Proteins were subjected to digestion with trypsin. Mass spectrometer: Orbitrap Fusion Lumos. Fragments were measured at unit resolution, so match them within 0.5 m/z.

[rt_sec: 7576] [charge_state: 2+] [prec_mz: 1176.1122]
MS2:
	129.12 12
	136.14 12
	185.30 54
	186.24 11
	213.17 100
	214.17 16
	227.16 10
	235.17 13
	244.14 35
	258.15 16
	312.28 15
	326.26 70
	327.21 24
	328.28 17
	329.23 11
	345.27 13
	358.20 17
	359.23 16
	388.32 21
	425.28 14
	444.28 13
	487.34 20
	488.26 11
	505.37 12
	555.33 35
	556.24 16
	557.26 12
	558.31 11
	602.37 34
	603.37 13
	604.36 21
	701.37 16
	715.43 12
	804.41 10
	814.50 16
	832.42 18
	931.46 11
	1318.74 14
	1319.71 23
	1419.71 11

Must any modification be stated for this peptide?
No, none to report.

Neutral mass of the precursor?
Neutral mass: 2350.210 Da; formula: (m/z − 1.00728) × 2.

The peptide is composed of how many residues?
20 residues long.

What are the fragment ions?
388.32 → y3 +LQK
487.34 → y4 +V
602.37 → y5 +D
715.43 → y6 +I
814.50 → y7 +V
1318.74 → y11
1419.71 → y12 +T
213.17 → b2 +VI
326.26 → b3 +L
425.28 → b4 +V
129.12 → y1-H2O
258.15 → y2-NH3
701.37 → y12-H2O++
185.30 → a2
136.14 → immonium Y
603.37 → y5 iso1

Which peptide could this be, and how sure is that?
* VILVNDDYTPMEFVIDVLQK: very strong, 99%

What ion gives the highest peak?
The ion at m/z 213.17 is b2, corresponding to the first 2 residues (VI), charge 1+.

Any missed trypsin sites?
The peptide contains none.